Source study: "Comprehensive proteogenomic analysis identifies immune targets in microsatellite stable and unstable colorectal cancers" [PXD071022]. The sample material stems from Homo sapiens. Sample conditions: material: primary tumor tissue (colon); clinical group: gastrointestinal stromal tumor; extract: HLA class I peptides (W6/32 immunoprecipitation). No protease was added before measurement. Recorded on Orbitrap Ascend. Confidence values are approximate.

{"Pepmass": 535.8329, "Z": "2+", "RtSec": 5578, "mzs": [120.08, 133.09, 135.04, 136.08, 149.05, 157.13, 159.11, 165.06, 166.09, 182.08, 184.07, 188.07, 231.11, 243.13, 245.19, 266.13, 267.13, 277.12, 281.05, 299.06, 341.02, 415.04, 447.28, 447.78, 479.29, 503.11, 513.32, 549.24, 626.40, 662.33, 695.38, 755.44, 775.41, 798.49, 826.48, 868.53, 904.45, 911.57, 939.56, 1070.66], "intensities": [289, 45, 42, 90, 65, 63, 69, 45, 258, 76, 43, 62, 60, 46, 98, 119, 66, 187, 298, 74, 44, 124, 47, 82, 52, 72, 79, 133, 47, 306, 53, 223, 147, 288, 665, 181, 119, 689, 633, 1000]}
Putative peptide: RLKDLEALL - 99%
Elemental formula: C48H87N13O14
Precursor mass error: +1.6 ppm
Intensity explained: 53%
Bond coverage: 5 of 8
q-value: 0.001
Source protein: Prelamin-A/C (LMNA, P02545)
Residues: 133-141
Neutral mass: 1069.651 Da
Residues the ladder does not order: R1-D4
Marked peaks: 245.19 (y2), 513.32 (b4), 626.40 (b5), 755.44 (b6), 826.48 (b7), 939.56 (b8), 798.49 (a7), 911.57 (a8), 1070.66 (precursor)